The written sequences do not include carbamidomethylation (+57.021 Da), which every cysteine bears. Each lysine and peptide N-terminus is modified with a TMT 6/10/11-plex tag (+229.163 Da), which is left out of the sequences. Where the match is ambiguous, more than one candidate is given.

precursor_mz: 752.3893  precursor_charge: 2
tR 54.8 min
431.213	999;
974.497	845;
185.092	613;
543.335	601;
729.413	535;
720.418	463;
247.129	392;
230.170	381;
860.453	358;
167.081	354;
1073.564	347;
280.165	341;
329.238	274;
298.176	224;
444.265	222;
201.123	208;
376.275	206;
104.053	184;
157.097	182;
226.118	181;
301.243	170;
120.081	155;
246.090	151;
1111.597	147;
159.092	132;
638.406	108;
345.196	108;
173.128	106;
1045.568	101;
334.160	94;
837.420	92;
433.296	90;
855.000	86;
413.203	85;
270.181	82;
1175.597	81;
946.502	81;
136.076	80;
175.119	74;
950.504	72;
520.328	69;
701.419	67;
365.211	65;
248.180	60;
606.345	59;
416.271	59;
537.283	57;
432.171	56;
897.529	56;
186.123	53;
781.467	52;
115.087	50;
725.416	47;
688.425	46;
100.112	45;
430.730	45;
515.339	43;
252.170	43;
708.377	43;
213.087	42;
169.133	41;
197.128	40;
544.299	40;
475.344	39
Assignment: DVVWMNVPSID 99%
Calculated monoisotopic mass: 1502.7642 Da | Precursor error: -0.1 ppm | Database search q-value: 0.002 | Taxon: Oceanidesulfovibrio marinus
Labelled peaks:
247.129	y2
334.160	y3
431.213	y4
345.196	b1
444.265	b2
543.335	b3
729.413	b4
860.453	b5
974.497	b6
1073.564	b7
413.203	y4-18
416.271	a2
515.339	a3
701.419	a4
946.502	a6
1045.568	a7
157.097	internal PS-28
167.081	internal PS-18
169.133	internal VP-28
173.128	internal SI-28
185.092	internal PS
197.128	internal VP
201.123	internal SI
246.090	internal MN
280.165	internal PSI-18
298.176	internal PSI
432.171	internal WMN
104.053	immonium M
159.092	immonium W
230.170	tag ion

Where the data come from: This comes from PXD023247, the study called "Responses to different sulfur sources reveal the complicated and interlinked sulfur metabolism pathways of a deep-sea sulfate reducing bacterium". Material from Oceanidesulfovibrio marinus was analysed. Sample conditions: run type: fraction series; strain: CS1; material: cells. The peptides result from digestion with trypsin. MS2 spectra: HCD, acquired on Q Exactive Plus.